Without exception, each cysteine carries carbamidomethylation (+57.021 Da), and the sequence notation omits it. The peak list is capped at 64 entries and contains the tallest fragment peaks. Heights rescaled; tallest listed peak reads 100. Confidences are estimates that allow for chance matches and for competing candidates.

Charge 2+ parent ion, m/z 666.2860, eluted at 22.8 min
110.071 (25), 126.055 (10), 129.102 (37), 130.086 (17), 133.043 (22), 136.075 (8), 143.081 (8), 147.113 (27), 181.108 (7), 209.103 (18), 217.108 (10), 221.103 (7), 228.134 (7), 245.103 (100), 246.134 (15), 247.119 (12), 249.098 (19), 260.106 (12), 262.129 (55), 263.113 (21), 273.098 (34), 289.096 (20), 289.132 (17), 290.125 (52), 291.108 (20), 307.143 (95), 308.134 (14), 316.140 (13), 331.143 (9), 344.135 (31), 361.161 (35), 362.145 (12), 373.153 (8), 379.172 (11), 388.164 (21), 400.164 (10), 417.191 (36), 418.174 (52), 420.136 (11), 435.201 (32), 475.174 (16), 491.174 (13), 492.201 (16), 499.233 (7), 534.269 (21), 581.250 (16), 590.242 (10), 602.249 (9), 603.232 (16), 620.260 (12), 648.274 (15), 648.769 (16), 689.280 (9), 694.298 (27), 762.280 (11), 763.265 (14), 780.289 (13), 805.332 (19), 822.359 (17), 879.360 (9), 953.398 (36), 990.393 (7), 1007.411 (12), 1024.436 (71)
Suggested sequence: (ac)-QHAMQCVQCK (prob. 0.99)
Precursor error: -0.5 ppm
Share of listed intensity explained: 65%
Bond coverage: 9 of 9
From protein: Four and a half LIM domains protein 2 (FHL2, Q14192)
Residues: 157-166
Order taken from the database: none
What each peak is:
110.071 25 immonium H
126.055 10 unassigned
129.102 37 y1-H2O
130.086 17 y1-NH3
133.043 22 immonium C(cam)
136.075 8 unassigned
143.081 8 a1
147.113 27 y1
181.108 7 int HA-CO
209.103 18 int HA
217.108 10 unassigned
221.103 7 unassigned
228.134 7 int VQ
245.103 100 unassigned
246.134 15 unassigned
247.119 12 unassigned
249.098 19 unassigned
260.106 12 int MQ
262.129 55 unassigned
263.113 21 unassigned
273.098 34 unassigned
289.096 20 int QC
289.132 17 y2-H2O
290.125 52 b2-H2O
291.108 20 b2-NH3
307.143 95 y2
308.134 14 b2
316.140 13 unassigned
331.143 9 int AMQ
344.135 31 unassigned
361.161 35 b3-H2O
362.145 12 b3-NH3
373.153 8 unassigned
379.172 11 b3
388.164 21 int QCV
400.164 10 unassigned
417.191 36 y3-H2O
418.174 52 y3-NH3
420.136 11 int MQC
435.201 32 y3
475.174 16 unassigned
491.174 13 int AMQC
492.201 16 b4-H2O
499.233 7 unassigned
534.269 21 y4
581.250 16 y9++
590.242 10 unassigned
602.249 9 unassigned
603.232 16 unassigned
620.260 12 b5-H2O
648.274 15 unassigned
648.769 16 unassigned
689.280 9 unassigned
694.298 27 y5
762.280 11 unassigned
763.265 14 unassigned
780.289 13 b6-H2O
805.332 19 y6-NH3
822.359 17 y6
879.360 9 b7-H2O
953.398 36 y7
990.393 7 unassigned
1007.411 12 b8-H2O
1024.436 71 y8

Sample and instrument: Species: Homo sapiens. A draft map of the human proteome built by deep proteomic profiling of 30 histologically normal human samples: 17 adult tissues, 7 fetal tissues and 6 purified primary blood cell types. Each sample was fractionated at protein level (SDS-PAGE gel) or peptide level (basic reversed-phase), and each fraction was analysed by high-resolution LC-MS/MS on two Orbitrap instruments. Recorded for this sample: clinical group: histologically normal; time: adult; material: heart; extract: SDS-PAGE gel protein fractionation; method: gel fractionation, LTQ Orbitrap Elite; fraction: 16. For digestion, trypsin was used. Precursors were fragmented using HCD.